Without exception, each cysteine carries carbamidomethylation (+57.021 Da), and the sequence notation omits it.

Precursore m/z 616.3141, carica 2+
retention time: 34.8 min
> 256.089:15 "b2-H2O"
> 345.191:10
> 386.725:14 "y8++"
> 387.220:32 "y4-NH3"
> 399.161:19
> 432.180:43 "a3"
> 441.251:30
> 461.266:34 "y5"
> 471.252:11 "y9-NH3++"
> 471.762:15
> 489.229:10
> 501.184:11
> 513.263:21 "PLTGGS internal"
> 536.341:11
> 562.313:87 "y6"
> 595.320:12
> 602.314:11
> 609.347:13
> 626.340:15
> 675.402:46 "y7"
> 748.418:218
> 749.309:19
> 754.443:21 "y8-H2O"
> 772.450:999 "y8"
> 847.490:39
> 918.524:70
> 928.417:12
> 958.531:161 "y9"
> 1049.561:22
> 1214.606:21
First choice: [+43.0058]-TEWPLTGGSIK
ID confidence: 0.85
Alternatives: anything else (prob. 0.15)
Mods: carbamylation on the N-terminus; Formula: C55H86N14O18; Calculated monoisotopic mass: 1230.6245 Da; Error: -8.8 ppm; Matched intensity: 73%; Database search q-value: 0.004; Protein match: Copper acquisition factor BIM1-like domain-containing protein (PDIGIT_LOCUS4944, A0A9W4XNT1); Protein positions: 59-69; Precursor neutral mass: 1230.614 Da; Residues whose order the peaks leave open: T1-E2, G7-K11

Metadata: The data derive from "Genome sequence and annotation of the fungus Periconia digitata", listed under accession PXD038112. Species: Periconia digitata. Sample details: strain: Y3 (CNCM I-4278); material: mycelium. The enzyme used for digestion was trypsin. For these measurements the instrument was timsTOF Pro.